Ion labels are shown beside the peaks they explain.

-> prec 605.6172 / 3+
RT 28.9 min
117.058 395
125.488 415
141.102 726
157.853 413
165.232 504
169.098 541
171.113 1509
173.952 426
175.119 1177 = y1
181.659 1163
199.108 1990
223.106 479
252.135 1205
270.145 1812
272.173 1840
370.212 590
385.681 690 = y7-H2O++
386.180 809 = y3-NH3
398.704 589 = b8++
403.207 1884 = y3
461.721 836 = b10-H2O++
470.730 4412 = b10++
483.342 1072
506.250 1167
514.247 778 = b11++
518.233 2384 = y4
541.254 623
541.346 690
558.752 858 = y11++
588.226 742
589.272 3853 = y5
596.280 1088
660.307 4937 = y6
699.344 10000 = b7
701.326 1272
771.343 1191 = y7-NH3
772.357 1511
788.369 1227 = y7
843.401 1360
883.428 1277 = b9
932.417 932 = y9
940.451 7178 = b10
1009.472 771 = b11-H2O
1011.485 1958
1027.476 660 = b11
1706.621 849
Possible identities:
  RGALEGDPSGSQAADNNR (confidence 99%)
Molecular formula: C70H115N27O30; Theoretical neutral mass: 1813.8303 Da; Error: -0.3 ppm; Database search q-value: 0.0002; From protein: Urease subunit alpha (ureC, P9WFF1); Order taken from the database: R1-D7
Looks chimeric with: TPAPAAGQDEPR/2 at m/z 605.30, with 199.108 [b2] | 270.145 [b3] | 272.173 [y2] | 701.326 [y6] | 772.357 [y7] | 843.401 [y8] | 1011.485 [y10]

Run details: Origin (species): Mycobacterium tuberculosis H37Rv. For digestion, trypsin was used. Acquired on Orbitrap Eclipse.